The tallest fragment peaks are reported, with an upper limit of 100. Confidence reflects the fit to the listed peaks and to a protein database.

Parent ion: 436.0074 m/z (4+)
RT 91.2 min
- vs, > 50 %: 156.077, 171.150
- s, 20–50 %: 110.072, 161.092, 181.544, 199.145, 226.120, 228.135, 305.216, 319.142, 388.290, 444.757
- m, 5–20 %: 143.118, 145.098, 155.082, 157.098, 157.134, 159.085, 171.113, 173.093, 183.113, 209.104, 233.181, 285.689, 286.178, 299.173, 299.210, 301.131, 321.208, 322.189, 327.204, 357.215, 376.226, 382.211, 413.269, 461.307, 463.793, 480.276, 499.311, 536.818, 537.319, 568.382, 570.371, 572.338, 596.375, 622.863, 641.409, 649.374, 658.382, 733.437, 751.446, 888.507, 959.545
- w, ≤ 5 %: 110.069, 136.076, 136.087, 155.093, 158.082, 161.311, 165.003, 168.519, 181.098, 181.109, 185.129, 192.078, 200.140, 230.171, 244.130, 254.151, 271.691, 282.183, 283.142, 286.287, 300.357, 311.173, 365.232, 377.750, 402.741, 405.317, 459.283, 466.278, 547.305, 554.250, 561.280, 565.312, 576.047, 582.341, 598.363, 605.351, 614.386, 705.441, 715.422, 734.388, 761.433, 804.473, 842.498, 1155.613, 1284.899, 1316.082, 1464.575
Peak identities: 156.077 (y1); 319.142 (y2); 751.446 (y3); 376.226 (y3 2+); 888.507 (y4); 444.757 (y4 2+); 959.545 (y5); 480.276 (y5 2+); 536.818 (y6 2+); 572.338 (y7 2+); 622.863 (y8 2+); 658.382 (y9 2+); 199.145 (b2); 327.204 (b4); 598.363 (b7); 301.131 (y2-H2O); 733.437 (y3-H2O); 649.374 (y9-H2O 2+); 171.150 (a2); 299.210 (a4); 226.120 (internal-ATA-H2O); 228.135 (internal-VAG); 244.130 (internal-ATA); 286.178 (internal-TAL); 299.173 (internal-AGVA); 322.189 (internal-LAH); 357.215 (internal-ATAL); 641.409 (internal-AHK[+304.2071]); 804.473 (internal-AHK[+304.2071]Y); 110.072 (imm. H); 136.076 (imm. Y); 305.216 (intact tag)
Matches:
- VVAGVATALAHK[+304.2071]YH [confident, 99%]
Formula: C74[13C]7H130N20[15N]2O20
Mass error: -0.1 ppm
Bond coverage: 11 of 13
Observed mass: 1740.000 Da
Order not fixed by the main ion series: A3-G4

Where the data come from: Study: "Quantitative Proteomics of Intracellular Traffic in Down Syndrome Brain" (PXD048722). Organism of origin: Mus musculus. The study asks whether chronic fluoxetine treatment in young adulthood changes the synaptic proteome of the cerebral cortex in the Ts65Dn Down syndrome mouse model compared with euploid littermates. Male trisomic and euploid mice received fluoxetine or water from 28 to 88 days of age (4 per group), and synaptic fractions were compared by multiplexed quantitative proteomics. Experimental condition: strain: Ts65Dn x B6C3F1 offspring; material: cerebral cortex synaptic fraction; extract: Triton-insoluble synaptic fraction. The protein sample was treated with trypsin for digestion. Recorded on Orbitrap Fusion.